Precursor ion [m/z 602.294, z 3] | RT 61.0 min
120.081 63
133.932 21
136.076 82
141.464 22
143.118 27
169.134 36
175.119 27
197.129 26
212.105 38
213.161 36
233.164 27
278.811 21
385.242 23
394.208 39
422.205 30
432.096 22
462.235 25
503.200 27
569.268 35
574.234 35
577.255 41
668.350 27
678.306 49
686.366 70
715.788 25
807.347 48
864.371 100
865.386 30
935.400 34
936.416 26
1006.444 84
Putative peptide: EGGPVFVIAAGETDATDR (confidence 0.90)
Chemical formula: C77H121N21O29
Monoisotopic mass: 1803.8639 Da
Matched intensity: 56%
Bond coverage: 8 of 17
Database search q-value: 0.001
Protein: DNA, SC102 (AO090102000079, Q2UB76)
Precursor neutral mass: 1803.860 Da
Fragment annotation:
175.119 → y1
462.235 → y4
577.255 → y5
678.306 → y6
807.347 → y7
864.371 → y8
935.400 → y9
1006.444 → y10
422.205 → b5-H2O
569.268 → b6-H2O
169.134 → int PV-CO
197.129 → int PV
212.105 → int GGP
213.161 → int VI
120.081 → F immonium

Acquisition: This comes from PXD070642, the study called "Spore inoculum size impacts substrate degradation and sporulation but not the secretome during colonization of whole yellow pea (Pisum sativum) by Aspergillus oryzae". Species in the dataset: Lathyrus oleraceus and Aspergillus oryzae RIB40. The sample: material: aqueous extract of colonized pea; time: 7 days; medium: whole yellow pea (solid-state fermentation). Enzyme: trypsin. Acquisition instrument: Orbitrap Exploris 480.